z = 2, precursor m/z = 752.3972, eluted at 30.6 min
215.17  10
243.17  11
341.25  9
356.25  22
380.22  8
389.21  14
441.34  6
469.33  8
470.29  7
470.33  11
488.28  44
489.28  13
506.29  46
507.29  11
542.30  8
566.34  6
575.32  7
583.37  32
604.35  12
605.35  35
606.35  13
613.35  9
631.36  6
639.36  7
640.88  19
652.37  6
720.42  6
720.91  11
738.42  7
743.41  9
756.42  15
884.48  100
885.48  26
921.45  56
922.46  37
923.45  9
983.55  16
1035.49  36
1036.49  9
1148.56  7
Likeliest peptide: IEILNPNKMATLM[+15.9949] (moderate, 65%) or IEILNPNKM[+15.9949]ATLM (very low, 35%)
The fragments leave the site open.
From protein: Lactoylglutathione lyase (GLO1, Q04760) | Species: Homo sapiens | Measured neutral mass: 1502.780 Da
Annotation (top candidate): [(215.17, "a2"), (243.17, "b2"), (356.25, "b3"), (380.22, "y3"), (441.34, "a4"), (469.33, "b4"), (566.34, "b5-NH3"), (583.37, "b5"), (613.35, "b11++"), (631.36, "y11++"), (652.37, "a6"), (743.41, "precursor-H2O++"), (921.45, "y8"), (1035.49, "y9"), (1036.49, "y9 13C"), (1148.56, "y10")]

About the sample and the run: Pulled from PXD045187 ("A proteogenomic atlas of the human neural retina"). This one is from Homo sapiens. Proteogenomic atlas of the healthy human neural retina, combining long-read RNA sequencing, whole-genome sequencing and shotgun proteomics to find novel transcript and protein isoforms. Neural retina from three donors without visual impairment was digested with several proteases to maximise coverage and searched against a custom database of predicted novel open reading frames. Recorded for this sample: material: neural retina; clinical group: healthy (no visual impairment). Enzyme used for proteolysis: chymotrypsin. Acquisition was done on timsTOF Pro 2. Expect fragment mass errors of up to 0.5 m/z.